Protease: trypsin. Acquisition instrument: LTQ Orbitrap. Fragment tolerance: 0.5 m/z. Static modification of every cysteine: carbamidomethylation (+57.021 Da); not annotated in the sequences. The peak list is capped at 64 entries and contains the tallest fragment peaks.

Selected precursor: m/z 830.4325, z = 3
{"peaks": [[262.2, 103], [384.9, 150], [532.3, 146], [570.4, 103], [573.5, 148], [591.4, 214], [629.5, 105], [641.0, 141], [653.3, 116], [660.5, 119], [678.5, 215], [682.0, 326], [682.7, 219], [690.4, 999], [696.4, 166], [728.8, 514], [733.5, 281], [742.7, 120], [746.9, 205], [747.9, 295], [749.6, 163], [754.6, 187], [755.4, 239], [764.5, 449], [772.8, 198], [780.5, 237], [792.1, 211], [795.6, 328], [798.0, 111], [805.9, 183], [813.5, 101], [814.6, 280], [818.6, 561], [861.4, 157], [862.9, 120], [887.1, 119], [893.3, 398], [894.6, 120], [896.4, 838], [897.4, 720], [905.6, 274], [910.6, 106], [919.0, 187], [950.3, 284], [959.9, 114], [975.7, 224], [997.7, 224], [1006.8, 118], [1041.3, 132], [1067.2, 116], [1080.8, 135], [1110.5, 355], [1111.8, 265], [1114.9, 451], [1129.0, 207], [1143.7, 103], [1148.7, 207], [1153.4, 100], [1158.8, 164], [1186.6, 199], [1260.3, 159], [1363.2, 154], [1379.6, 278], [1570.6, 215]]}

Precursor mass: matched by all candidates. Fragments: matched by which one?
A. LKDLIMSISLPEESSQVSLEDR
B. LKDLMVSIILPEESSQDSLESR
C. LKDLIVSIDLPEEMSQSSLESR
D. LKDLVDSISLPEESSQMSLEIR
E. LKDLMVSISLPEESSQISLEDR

LKDLIVSIDLPEEMSQSSLESR (C). Matches among the b and y ions: 3 for A, 8 for B, 17 for C, 3 for D and 4 for E.

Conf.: firm
Annotated peaks: {"y2": 262.2, "y5": 591.4, "y6": 678.5, "y12²⁺": 690.4, "b13²⁺": 733.5, "y13²⁺": 746.9, "y8": 893.3, "b17²⁺": 950.3, "b9": 997.7, "b19-H2O²⁺": 1041.3, "y19²⁺": 1067.2, "b10": 1110.5, "b20²⁺": 1114.9, "y10": 1153.4, "y12": 1379.6}